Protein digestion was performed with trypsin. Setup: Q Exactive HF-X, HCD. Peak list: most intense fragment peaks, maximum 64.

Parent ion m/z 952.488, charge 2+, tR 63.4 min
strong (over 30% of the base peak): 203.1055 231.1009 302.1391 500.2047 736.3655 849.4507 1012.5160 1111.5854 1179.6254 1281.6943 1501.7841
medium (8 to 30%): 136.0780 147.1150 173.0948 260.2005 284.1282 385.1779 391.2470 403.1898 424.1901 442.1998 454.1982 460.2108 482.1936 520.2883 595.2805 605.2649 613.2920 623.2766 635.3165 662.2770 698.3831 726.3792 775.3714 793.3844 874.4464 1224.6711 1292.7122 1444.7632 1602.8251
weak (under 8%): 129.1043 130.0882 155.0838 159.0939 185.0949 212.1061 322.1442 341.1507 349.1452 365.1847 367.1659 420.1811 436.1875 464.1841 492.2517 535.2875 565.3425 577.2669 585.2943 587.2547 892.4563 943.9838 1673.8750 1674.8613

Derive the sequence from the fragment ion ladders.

Precursor at m/z 952.488 and 2+, hence neutral mass 1902.961 Da.

Starting from water plus a proton (19.018), the y series reads from the C-terminus:
y1 147.1150: +128.0972 = K
y2 260.2005: +113.0855 = L/I
y3 391.2470: +131.0465 = M
y4 520.2883: +129.0413 = E
y5 635.3165: +115.0282 = D
y6 736.3655: +101.0490 = T
y7 849.4507: +113.0852 = L/I
y8 1012.5160: +163.0653 = Y
y9 1111.5854: +99.0694 = V
y10 1224.6711: +113.0857 = L/I
y11 1281.6943: +57.0232 = G
y12 1444.7632: +163.0689 = Y
y13 1501.7841: +57.0209 = G
y14 1602.8251: +101.0410 = T
y15 1673.8750: +71.0499 = A
Final y -> MH+: 230.09 = possibly E + T, or M + V

Stepping through the b ions from the N-terminus, beginning from a proton (1.007):
b2 231.1009: +230.0936 = possibly E + T, or M + V
b3 302.1391: +71.0382 = A
b4 403.1898: +101.0507 = T
b5 460.2108: +57.0210 = G
b6 623.2766: +163.0658 = Y
b8 793.3844: +170.1078 = possibly A + V, or G + L/I
b9 892.4563: +99.0719 = V

That gives [230.0936 Da]ATGYGLVYLTDEMLK; these steps do not settle the rest. L = Leu or Ile.

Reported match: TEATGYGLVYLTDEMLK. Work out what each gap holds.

Gap 230.0936 -> TE (230.090)
Calculated mass 1902.928 Da; observed 1902.961 Da.

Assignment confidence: 99%
Fragment ions:
y1-H2O 129.1043
y1-NH3 130.0882
imm. Y 136.0780
y1 147.1150
AT-H2O internal 155.0838
AT internal 173.0948
a2 203.1055
b2 231.1009
y2 260.2005
b3-H2O 284.1282
b3 302.1391
TGY internal 322.1442
b4-H2O 385.1779
y3 391.2470
b4 403.1898
b5-H2O 442.1998
b5 460.2108
y4 520.2883
a6 595.2805
b6-H2O 605.2649
b6 623.2766
y5 635.3165
y6 736.3655
b8-H2O 775.3714
b8 793.3844
y7 849.4507
b9-H2O 874.4464
b9 892.4563
y8 1012.5160
y9 1111.5854
y10 1224.6711
y11 1281.6943
y12 1444.7632
y13 1501.7841
y14 1602.8251
y15 1673.8750